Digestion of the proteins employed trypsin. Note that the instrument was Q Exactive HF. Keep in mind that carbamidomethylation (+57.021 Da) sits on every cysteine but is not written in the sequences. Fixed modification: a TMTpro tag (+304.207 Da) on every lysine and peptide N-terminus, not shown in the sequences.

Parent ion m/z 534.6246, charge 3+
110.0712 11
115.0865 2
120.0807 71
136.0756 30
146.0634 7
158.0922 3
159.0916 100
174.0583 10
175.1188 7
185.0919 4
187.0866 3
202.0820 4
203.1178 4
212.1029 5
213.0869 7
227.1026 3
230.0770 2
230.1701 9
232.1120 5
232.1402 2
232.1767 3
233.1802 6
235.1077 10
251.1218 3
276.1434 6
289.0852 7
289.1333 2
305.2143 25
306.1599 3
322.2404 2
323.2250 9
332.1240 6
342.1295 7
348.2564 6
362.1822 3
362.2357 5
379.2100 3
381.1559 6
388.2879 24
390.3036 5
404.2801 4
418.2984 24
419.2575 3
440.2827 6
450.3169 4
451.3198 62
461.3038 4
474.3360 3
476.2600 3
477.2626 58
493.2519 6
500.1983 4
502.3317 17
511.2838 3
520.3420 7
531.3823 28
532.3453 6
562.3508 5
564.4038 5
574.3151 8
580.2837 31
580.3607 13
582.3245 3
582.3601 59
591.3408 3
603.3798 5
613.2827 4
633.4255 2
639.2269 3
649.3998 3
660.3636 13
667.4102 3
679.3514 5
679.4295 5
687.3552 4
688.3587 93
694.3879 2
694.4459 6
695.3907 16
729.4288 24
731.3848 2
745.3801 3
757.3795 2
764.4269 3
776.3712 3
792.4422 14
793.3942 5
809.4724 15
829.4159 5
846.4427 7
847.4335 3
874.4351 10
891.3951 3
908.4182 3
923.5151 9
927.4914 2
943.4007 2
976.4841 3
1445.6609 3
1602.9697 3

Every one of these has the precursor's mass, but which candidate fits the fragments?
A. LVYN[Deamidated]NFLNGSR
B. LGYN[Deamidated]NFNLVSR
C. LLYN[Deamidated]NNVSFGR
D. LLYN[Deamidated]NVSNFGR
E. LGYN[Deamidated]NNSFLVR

The answer is LLYN[Deamidated]NVSNFGR, option D.

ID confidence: firm, 99%
Fragment assignments: y_1 (175.1188), y_2 (232.1402), y_3 (379.2100), y_4 (493.2519), y_5 (580.2837), y_6 (679.3514), y_7 (793.3942), y_8 (908.4182), b_1 (418.2984), b_2 (531.3823), b_3 (694.4459), b_4 (809.4724), b_5 (923.5151), y_1-NH3 (158.0922), y_3-NH3 (362.1822), y_7-NH3 (776.3712), y_8-NH3 (891.3951), b_4-NH3 (792.4422), a_1 (390.3036), imm. F (120.0807), imm. Y (136.0756), cleaved tag (305.2143)